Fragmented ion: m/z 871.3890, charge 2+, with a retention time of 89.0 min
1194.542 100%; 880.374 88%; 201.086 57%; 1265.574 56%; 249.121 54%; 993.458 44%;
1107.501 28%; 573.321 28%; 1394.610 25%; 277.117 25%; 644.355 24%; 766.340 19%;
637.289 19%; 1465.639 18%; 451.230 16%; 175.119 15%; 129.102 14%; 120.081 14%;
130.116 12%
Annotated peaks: {"y(1) +R": 175.119, "y(3) +FE": 451.230, "y(5) +GE": 637.289, "y(6) +E": 766.340, "y(7) +N": 880.374, "y(8) +I": 993.458, "y(9) +N": 1107.501, "y(10) +S": 1194.542, "y(11) +A": 1265.574, "y(12) +E": 1394.610, "y(13) +A": 1465.639, "b(2) +EF": 277.117, "a(2)": 249.121, "int(AE)": 201.086, "immonium F": 120.081}
Shortlist:
1) EFAEASNINEGEFER: confident
Modifications: none; Theoretical neutral mass: 1740.7591 Da; Backbone bonds with an ion: 11 of 14; Source protein: Peroxisomal membrane protein PEX30 (PEX30, Q06169); Residues: 467-481; Protein's organism: Saccharomyces cerevisiae; Measured neutral mass: 1740.763 Da

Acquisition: Sampled organism(s): Saccharomyces cerevisiae. Experimental condition: material: whole cell lysate, affinity pulldown eluate; medium: YPD; time: mid-exponential phase. The proteins underwent trypsin digestion. Data were collected on Q Exactive.